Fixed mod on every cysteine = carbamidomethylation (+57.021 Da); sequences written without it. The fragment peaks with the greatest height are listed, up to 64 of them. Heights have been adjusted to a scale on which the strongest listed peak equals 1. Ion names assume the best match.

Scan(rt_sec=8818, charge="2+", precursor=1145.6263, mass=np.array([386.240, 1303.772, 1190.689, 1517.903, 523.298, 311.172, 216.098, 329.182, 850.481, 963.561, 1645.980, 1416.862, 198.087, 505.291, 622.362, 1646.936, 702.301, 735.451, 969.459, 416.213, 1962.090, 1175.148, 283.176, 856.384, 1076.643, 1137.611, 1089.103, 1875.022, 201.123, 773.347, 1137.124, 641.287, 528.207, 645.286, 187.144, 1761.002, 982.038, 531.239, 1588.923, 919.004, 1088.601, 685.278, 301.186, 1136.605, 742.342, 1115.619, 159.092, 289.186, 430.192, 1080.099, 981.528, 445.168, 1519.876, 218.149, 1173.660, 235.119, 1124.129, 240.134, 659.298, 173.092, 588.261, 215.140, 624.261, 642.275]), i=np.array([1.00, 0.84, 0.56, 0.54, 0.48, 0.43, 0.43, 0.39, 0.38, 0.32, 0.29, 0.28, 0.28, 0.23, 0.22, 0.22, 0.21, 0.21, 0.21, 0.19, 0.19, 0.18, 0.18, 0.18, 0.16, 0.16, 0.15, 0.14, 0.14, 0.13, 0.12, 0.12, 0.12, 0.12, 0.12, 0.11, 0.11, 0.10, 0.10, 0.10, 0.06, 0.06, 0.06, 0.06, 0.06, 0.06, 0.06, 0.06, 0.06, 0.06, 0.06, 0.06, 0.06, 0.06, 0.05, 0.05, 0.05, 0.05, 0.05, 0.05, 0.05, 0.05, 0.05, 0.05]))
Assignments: y2+ +AK at 218.15 | y3+ +A at 289.19 | y4+ +P at 386.24 | y5+ +H at 523.30 | y6+ +V at 622.36 | y7+ +I at 735.45 | y8+ +D at 850.48 | y9+ +L at 963.56 | y10+ +L at 1076.64 | y11+ +N at 1190.69 | y12+ +I at 1303.77 | y13+ +I at 1416.86 | y14+ +T at 1517.90 | y15+ +A at 1588.92 | y16+ +G at 1645.98 | y17+ +D at 1761.00 | y18+ +N at 1875.02 | y19+ +S at 1962.09 | y19++ at 981.53 | y21++ +TI at 1088.60 | b2+ +[Carbamyl]-AT at 216.10 | b3+ +I at 329.18 | b4+ +S at 416.21 | b6+ +ND at 645.29 | b7+ +G at 702.30 | b8+ +A at 773.35 | y2-NH3+ at 201.12 | y11-NH3+ at 1173.66 | y21-NH3++ at 1080.10 | b2-H2O+ at 198.09 | b3-H2O+ at 311.17 | b7-NH3+ at 685.28 | b9-H2O+ at 856.38 | b10-H2O+ at 969.46 | a3+ at 301.19 | prec-H2O++ at 1136.61 | prec-NH3++ at 1137.12 | internal-AT at 173.09 | internal-TI-CO at 187.14 | internal-TI at 215.14 | internal-HP at 235.12 | internal-PAA at 240.13 | internal-ISND at 430.19 | y19++ isotope at 982.04 | y21++ isotope at 1089.10
Assignment: [Carbamyl]-ATISNDGATIINLLDIVHPAAK
Confidence: 90%
PTMs: carbamylation on the N-terminus
Theoretical neutral mass: 2289.2329 Da
Error: +2.3 ppm
Share of listed intensity explained: 83%
Cleavages seen: 20 of 21
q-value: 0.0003
Order not shown by the fragments: A21-K22

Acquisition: Sample origin: Nematostella vectensis. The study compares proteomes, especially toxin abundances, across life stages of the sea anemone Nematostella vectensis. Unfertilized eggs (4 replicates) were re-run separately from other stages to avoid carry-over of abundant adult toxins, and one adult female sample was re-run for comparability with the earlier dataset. Proteolytic enzyme: trypsin. For these measurements the instrument was Q Exactive and fragmentation was done by HCD.